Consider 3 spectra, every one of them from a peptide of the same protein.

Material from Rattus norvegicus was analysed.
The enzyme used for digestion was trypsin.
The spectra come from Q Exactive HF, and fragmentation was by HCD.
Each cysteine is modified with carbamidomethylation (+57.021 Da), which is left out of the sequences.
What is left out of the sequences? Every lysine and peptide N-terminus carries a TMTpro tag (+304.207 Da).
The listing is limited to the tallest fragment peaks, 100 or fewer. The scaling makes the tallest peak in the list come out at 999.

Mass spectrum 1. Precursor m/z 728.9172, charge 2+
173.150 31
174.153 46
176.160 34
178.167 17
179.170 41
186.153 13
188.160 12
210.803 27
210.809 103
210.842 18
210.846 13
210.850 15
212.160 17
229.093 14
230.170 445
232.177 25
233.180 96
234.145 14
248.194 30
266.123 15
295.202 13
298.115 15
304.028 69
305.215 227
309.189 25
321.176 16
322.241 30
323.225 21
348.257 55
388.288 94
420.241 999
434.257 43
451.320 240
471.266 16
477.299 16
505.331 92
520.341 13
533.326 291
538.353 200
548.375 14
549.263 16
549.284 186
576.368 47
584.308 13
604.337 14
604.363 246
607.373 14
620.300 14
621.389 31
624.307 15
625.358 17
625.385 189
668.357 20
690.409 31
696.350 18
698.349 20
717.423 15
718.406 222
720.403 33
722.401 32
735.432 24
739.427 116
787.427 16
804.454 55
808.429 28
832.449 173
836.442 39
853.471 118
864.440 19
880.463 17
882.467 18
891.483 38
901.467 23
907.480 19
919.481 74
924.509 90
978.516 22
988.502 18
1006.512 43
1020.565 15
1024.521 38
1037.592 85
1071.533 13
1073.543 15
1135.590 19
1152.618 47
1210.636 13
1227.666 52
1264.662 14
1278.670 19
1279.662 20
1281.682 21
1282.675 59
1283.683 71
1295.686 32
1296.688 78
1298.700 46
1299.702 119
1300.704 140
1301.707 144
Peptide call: DLANNSSK, confident, 99%
Annotation: 420.241 (b1) | 533.326 (b2) | 604.363 (b3) | 451.320 (y1) | 305.215 (tag ion) | 718.406 (b4) | 538.353 (y2) | 625.385 (y3) | 832.449 (b5) | 853.471 (y5) | 739.427 (y4) | 505.331 (a2) | 924.509 (y6) | 1037.592 (y7) | 919.481 (b6) | 804.454 (a5) | 576.368 (a3) | 1006.512 (b7) | 836.442 (y5-NH3) | 891.483 (a6) | 720.403 (precursor-NH3++) | 722.401 (y4-NH3) | 690.409 (a4) | 901.467 (b6-H2O) | 978.516 (a7) | 907.480 (y6-NH3) | 988.502 (b7-H2O) | 1020.565 (y7-NH3) | 607.373 (y3-H2O) | 229.093 (NN internal) | 520.341 (y2-H2O)

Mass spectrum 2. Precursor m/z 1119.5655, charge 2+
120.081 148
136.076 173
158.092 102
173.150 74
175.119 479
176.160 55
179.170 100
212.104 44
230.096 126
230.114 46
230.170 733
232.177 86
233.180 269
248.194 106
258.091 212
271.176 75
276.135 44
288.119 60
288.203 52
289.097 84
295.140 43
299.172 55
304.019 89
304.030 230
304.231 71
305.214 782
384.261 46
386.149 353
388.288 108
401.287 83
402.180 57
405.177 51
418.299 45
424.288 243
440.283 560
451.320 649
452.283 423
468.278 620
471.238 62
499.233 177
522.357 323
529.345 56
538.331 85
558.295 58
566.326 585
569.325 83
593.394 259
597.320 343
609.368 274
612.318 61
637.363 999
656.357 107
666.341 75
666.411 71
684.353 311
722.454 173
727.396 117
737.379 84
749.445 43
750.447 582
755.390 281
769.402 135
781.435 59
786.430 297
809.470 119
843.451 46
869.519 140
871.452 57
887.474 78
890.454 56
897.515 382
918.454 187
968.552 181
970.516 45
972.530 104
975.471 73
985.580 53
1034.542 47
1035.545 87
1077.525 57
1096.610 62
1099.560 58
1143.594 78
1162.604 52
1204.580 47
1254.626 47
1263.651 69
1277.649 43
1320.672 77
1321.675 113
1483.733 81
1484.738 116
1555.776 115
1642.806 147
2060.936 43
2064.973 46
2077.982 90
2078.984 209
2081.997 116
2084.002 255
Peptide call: YESAYGTQFTPCQLLR, confident, 99%
Annotation: 305.214 (tag ion) | 468.278 (b1) | 440.283 (a1) | 175.119 (y1) | 386.149 (PCQ internal) | 597.320 (b2) | 684.353 (b3) | 786.430 (y6) | 755.390 (b4) | 918.454 (b5) | 499.233 (PCQL internal) | 136.076 (Y immonium) | 120.081 (F immonium) | 769.402 (y6-NH3) | 727.396 (a4) | 1484.738 (y12 13C) | 1321.675 (y11 13C) | 656.357 (a3) | 158.092 (y1-NH3) | 737.379 (b4-H2O) | 569.325 (a2) | 401.287 (y3) | 1483.733 (y12) | 887.474 (y7) | 1320.672 (y11) | 271.176 (y2-NH3) | 666.341 (b3-H2O) | 975.471 (b6) | 1263.651 (y10) | 612.318 (PCQLL internal) | 288.119 (ESA internal) | 402.180 (CQL internal) | 529.345 (y4) | 890.454 (a5) | 1162.604 (y9) | 288.203 (y2) | 1204.580 (b8) | 1034.542 (y8) | 384.261 (y3-NH3)

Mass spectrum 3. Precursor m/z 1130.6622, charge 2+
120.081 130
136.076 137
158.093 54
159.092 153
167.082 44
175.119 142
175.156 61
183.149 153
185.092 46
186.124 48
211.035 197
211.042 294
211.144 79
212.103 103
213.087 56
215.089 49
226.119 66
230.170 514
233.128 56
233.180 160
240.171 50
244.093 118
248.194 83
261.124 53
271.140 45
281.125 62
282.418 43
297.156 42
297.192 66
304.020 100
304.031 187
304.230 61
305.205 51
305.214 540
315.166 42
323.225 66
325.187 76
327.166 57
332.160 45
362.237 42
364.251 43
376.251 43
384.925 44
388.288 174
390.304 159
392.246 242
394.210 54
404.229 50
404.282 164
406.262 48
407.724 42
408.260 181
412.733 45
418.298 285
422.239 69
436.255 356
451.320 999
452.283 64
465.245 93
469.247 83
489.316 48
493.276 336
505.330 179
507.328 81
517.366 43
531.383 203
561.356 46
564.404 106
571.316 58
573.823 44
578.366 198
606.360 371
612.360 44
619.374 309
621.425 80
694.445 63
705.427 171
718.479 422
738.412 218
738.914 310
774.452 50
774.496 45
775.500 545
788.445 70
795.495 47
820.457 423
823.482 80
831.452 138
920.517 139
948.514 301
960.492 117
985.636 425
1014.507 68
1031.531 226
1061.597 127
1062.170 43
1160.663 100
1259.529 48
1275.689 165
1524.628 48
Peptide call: MGLVDQLVDPLGPGIK, confident, 99%
Annotation: 451.320 (y1) | 775.500 (y5) | 305.214 (tag ion) | 985.636 (y7) | 820.457 (b5) | 718.479 (y4) | 606.360 (b3) | 436.255 (b1) | 493.276 (b2) | 948.514 (b6) | 578.366 (a3) | 408.260 (a1) | 705.427 (b4) | 1275.689 (b9) | 920.517 (a6) | 1061.597 (b7) | 564.404 (y2) | 212.103 (GPG internal) | 1160.663 (b8) | 621.425 (y3) | 325.187 (LGPG internal) | 422.239 (PLGPG internal)

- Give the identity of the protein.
  Trifunctional enzyme subunit alpha, mitochondrial (Hadha, Q64428).

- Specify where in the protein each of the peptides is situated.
  MGLVDQLVDPLGPGIK (215-230), YESAYGTQFTPCQLLR (736-751), DLANNSSK (752-759).

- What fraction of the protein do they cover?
  5% of the protein: 40 of 763 residues.